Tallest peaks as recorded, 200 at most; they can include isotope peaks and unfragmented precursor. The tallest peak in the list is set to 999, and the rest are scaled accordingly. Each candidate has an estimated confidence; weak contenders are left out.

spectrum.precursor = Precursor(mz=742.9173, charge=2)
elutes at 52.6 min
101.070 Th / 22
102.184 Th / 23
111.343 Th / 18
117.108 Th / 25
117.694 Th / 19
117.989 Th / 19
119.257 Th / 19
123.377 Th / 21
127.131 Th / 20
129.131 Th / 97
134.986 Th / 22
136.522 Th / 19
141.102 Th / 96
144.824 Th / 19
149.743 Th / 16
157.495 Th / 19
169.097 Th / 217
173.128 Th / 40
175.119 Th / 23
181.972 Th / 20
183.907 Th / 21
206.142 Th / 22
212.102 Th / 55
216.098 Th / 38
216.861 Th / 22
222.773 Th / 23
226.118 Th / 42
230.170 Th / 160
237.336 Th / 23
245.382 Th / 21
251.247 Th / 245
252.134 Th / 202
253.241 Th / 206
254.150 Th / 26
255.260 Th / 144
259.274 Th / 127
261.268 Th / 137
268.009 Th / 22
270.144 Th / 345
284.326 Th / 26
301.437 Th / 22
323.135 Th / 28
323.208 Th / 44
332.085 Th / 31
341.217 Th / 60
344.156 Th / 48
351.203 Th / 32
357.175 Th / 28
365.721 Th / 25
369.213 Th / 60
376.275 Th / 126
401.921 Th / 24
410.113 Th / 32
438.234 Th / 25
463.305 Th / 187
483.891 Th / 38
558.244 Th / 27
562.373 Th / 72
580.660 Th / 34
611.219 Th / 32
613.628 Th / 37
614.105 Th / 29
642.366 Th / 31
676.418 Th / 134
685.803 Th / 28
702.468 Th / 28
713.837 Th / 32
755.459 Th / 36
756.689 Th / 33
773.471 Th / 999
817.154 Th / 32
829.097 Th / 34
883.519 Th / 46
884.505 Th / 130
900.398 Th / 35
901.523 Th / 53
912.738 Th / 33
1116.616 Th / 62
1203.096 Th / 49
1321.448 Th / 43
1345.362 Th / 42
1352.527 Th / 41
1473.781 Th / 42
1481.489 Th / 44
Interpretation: PATVSQQPNVSK[TMT6plex] - very strong, 99%
PTMs: a TMT 6/10/11-plex tag on K12
Formula: C61[13C]4H110N17[15N]O21
Theoretical neutral mass: 1483.8197 Da
Mass error: +0.2 ppm
Share of listed intensity explained: 59%
Backbone bonds with an ion: 9 of 11
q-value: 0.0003
Residues the ladder does not order: P1-A2, S5-Q6
Fragment annotation: immonium Q at 101.070 | reporter at 127.131 | reporter at 129.131 | a2+ at 141.102 | b2+ at 169.097 | int(PN) at 212.102 | int(SQ) at 216.098 | int(QP) at 226.118 | intact tag at 230.170 | b3-H2O+ at 252.134 | b3+ at 270.144 | a4+ at 341.217 | int(SQQ) at 344.156 | b4-H2O+ at 351.203 | b4+ at 369.213 | y1+ at 376.275 | b5-H2O+ at 438.234 | y2+ at 463.305 | y3+ at 562.373 | y4+ at 676.418 | y5-H2O+ at 755.459 | y5+ at 773.471 | y6-H2O+ at 883.519 | y6-NH3+ at 884.505 | y6+ at 901.523 | y8+ at 1116.616

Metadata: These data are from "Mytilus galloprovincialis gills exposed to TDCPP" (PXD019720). Sample from Mytilus galloprovincialis. Conditions of this sample: run type: fraction series; material: gills; mixed conditions: control, solvent control (acetone) and TDCPP 10 µg/L at 7 and 28 days; extract: high pH reversed-phase peptide fraction; fraction: fraction 2. The protease used was trypsin. Instrument: LTQ Orbitrap Elite.